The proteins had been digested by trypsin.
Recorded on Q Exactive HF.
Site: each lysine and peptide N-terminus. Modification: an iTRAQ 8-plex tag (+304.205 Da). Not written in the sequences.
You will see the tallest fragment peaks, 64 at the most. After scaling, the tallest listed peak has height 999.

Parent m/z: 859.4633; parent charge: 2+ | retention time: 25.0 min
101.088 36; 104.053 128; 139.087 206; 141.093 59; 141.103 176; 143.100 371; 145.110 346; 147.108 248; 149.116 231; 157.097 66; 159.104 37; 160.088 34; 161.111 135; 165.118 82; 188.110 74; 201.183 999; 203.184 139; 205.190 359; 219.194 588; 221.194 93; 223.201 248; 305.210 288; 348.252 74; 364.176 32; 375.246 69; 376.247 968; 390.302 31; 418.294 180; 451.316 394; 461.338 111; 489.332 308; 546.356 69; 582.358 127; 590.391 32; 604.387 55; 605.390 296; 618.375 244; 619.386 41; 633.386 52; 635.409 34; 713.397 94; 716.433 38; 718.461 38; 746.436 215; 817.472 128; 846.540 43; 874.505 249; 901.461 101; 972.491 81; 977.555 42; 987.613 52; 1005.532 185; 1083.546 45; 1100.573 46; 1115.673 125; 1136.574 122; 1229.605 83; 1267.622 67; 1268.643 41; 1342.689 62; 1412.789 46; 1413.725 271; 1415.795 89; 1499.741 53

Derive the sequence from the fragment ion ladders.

Precursor: m/z 859.4633; charge: 2+; neutral mass: 1716.912 Da.

Starting from water plus a proton (19.018), the y series reads from the C-terminus:
y1 451.316: +432.298 = K(+304.21)
y2 582.358: +131.042 = M
y3 713.397: +131.039 = M
y5 901.461: +188.064 = a mass that would fit G + M, or S + T
y6 972.491: +71.030 = A
y8 1229.605: +257.114 = a mass that would fit A + W, or E + Q
y9 1342.689: +113.084 = L/I
Gap from the last y ion to MH+: 375.23 = A with the terminal +304.21

Stepping through the b ions from the N-terminus, beginning from a proton (1.007):
b1 376.247: +375.240 = A with the terminal +304.21
b2 489.332: +113.085 = L/I
b3 618.375: +129.043 = E
b4 746.436: +128.061 = Q
b5 817.472: +71.036 = A
b6 874.505: +57.033 = G
b7 1005.532: +131.027 = M
b8 1136.574: +131.042 = M
b9 1267.622: +131.048 = M
Step from the last b ion to MH+ less water: 432.29 = K(+304.21)

AIEQAGMMMK is the matched peptide, and its calculated mass is 1716.919 Da. Telling L from I takes more than these masses.

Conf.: 99%
Fragment matches: 451.316 = y1 +K; 582.358 = y2 +M; 713.397 = y3 +M; 901.461 = y5 +GM; 972.491 = y6 +A; 1100.573 = y7 +Q; 1229.605 = y8 +E; 1342.689 = y9 +I; 376.247 = b1 +A; 489.332 = b2 +I; 618.375 = b3 +E; 746.436 = b4 +Q; 817.472 = b5 +A; 874.505 = b6 +G; 1005.532 = b7 +M; 1136.574 = b8 +M; 1267.622 = b9 +M; 1083.546 = y7-NH3; 348.252 = a1; 461.338 = a2; 590.391 = a3; 104.053 = immonium M; 305.210 = cleaved tag